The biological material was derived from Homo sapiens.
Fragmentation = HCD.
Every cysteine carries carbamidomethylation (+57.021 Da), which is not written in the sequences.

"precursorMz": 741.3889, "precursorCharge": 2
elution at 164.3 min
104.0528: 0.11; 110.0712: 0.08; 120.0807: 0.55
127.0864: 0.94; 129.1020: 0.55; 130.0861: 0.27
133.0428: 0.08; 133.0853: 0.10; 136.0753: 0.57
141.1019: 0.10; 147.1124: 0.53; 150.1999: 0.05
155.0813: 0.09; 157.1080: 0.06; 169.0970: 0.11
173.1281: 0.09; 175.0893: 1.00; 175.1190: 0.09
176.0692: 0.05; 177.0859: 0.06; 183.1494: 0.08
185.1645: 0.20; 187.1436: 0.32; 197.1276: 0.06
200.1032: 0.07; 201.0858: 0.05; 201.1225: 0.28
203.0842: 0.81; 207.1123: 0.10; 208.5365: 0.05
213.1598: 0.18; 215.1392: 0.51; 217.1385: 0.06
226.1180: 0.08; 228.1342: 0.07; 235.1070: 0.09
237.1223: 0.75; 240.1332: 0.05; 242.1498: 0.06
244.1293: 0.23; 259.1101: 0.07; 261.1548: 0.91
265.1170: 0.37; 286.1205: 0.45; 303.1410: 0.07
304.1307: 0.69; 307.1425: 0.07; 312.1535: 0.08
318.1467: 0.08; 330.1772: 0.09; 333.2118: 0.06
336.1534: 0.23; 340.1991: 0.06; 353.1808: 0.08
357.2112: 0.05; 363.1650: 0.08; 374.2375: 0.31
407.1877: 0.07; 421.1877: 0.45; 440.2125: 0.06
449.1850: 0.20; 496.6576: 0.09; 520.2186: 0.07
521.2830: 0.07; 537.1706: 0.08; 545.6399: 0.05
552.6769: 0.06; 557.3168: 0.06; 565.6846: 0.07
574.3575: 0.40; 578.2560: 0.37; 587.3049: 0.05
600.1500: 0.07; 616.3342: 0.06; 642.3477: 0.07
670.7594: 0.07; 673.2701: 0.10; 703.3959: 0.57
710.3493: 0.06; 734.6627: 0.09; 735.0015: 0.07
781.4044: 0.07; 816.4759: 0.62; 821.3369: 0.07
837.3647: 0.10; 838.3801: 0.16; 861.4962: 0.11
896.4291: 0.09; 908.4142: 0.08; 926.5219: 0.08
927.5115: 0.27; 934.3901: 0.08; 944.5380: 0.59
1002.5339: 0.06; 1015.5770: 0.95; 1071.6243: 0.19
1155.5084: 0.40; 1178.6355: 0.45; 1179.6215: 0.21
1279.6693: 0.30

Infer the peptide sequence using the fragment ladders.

Precursor neutral mass is 1480.763 Da (m/z 741.3889, charge state 2+).

y ladder, read from the C-terminal end, beginning with water plus a proton (19.018):
y1 147.1124: +128.0946 = K
y2 261.1548: +114.0424 = N
y3 374.2375: +113.0827 = L/I
y5 574.3575: +200.1200 = a gap that could be L/I + S, or T + V
y6 703.3959: +129.0384 = E
y7 816.4759: +113.0800 = L/I
y8 944.5380: +128.0621 = Q
y9 1015.5770: +71.0390 = A
y10 1178.6355: +163.0585 = Y
Difference between MH+ and the last y ion: 303.14 = a gap that could be M(+15.99) + R

b ladder, read from the N-terminal end, beginning with a proton (1.007):
b2 203.0842: +202.0769 = a gap that could be A + M, or D + S, or T + T
b3 304.1307: +101.0465 = T
b 908.4142: +604.2835 = residues not identified by this step

Sequence with mass gaps: <gap 202.0769>TYAQLE<gap 200.1200>LNK. I and L are not distinguished.

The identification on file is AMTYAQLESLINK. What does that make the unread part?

- AM: calculated 202.078, observed 202.0769
- SL: calculated 200.116, observed 200.1200
Total: 1480.760 Da calculated, 1480.763 Da from the precursor.

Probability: 99%
What each peak is: y1 at 147.1124, y2 at 261.1548, y3 at 374.2375, y5 at 574.3575, y6 at 703.3959, y7 at 816.4759, y8 at 944.5380, y9 at 1015.5770, y10 at 1178.6355, b2 at 203.0842, b3 at 304.1307, b8 at 908.4142, y1-18 at 129.1020, y1-17 at 130.0861, y2-17 at 244.1293, y3-17 at 357.2112, y8-18 at 926.5219, y8-17 at 927.5115, b3-18 at 286.1205, b4-18 at 449.1850, b5-18 at 520.2186, a2 at 175.0893, internal-SL-28 at 173.1281, internal-AQ at 200.1032, internal-SL at 201.1225, internal-YA-28 at 207.1123, internal-IN at 228.1342, internal-YA at 235.1070, internal-TY-28 at 237.1223, internal-QL at 242.1498, internal-TY at 265.1170, internal-TYA at 336.1534, internal-YAQ at 363.1650, imm M at 104.0528, imm Y at 136.0753